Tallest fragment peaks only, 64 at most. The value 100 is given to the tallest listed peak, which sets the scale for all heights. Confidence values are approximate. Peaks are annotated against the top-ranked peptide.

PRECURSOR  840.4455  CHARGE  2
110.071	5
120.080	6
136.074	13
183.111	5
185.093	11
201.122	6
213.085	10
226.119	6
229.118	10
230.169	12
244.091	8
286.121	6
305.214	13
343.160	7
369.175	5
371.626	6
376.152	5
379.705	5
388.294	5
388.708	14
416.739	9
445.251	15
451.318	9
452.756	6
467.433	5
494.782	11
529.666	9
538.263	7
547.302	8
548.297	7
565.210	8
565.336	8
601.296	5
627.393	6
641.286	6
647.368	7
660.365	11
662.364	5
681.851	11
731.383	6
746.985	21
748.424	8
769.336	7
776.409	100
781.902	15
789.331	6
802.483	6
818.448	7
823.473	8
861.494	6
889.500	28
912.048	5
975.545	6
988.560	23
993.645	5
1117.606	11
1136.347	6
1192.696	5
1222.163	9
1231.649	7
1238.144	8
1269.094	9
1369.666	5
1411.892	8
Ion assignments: {"548.297": "b2", "647.368": "b3", "776.409": "b4", "889.500": "b5", "988.560": "b6", "1117.606": "b7", "1231.649": "b8", "201.122": "y2-H2O", "861.494": "a5", "343.160": "internal-VEN", "305.214": "whole tag"}
Candidates:
1. [TMTpro]-DQVELVENMVTV (0.99)
Modified residues: a TMTpro tag on the N-terminus
Formula: C66[13C]7H123N15[15N]2O25S
Monoisotopic mass: 1678.8772 Da
Backbone bonds with an ion: 7 of 11
Source protein: Adenosine 5'-monophosphoramidase HINT3 (HINT3, Q9NQE9)

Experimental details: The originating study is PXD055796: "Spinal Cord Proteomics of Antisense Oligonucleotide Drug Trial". The material is from Homo sapiens. The sample: run type: fraction series; material: spinal cord tissue; extract: high-pH reversed-phase peptide fraction; fraction: 49. The digestion used trypsin. For these measurements the instrument was Orbitrap Astral and fragmentation was done by HCD.